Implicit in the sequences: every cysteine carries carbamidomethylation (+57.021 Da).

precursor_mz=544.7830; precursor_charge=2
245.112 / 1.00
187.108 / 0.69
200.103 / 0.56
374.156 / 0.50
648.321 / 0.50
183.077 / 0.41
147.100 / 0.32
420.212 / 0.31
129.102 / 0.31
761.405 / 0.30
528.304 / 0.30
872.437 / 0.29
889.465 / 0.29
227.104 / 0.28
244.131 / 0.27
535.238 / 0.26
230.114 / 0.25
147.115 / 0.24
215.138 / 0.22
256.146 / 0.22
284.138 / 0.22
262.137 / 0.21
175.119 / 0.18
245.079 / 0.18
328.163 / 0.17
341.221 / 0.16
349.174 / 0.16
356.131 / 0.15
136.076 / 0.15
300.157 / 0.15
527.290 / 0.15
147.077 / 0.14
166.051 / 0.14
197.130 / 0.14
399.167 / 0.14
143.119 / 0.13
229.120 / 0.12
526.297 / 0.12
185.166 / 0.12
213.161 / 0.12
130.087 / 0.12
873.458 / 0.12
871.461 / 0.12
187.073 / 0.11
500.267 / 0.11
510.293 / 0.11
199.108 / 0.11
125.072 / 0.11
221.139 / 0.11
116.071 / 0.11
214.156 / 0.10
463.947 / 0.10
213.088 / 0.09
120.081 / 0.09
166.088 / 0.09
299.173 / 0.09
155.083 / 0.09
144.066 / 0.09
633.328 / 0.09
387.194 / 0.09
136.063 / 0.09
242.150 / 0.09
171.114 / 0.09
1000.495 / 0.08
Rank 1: AQQILDASDK - 0.99
Elemental formula: C45H77N13O18; Calculated mass: 1087.5510 Da; Precursor mass error: +0.5 ppm; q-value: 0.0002; Neutral mass: 1087.551 Da; Order not fixed by the main ion series: A1-Q2
Peak annotations: 129.102 = y1-H2O | 130.087 = y1-NH3 | 147.115 = y1 | 183.077 = b2-NH3 | 187.073 = DA internal | 200.103 = b2 | 214.156 = QI-CO internal | 229.120 = LD internal | 242.150 = QI internal | 244.131 = y2-H2O | 245.112 = y2-NH3 | 262.137 = y2 | 300.157 = LDA internal | 328.163 = b3 | 349.174 = y3 | 420.212 = y4 | 500.267 = y9-H2O++ | 535.238 = y5 | 648.321 = y6 | 761.405 = y7 | 871.461 = y8-H2O | 872.437 = y8-NH3 | 889.465 = y8 | 1000.495 = y9-NH3

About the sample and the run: enzyme=trypsin. Instrument: Orbitrap Exploris 240, HCD.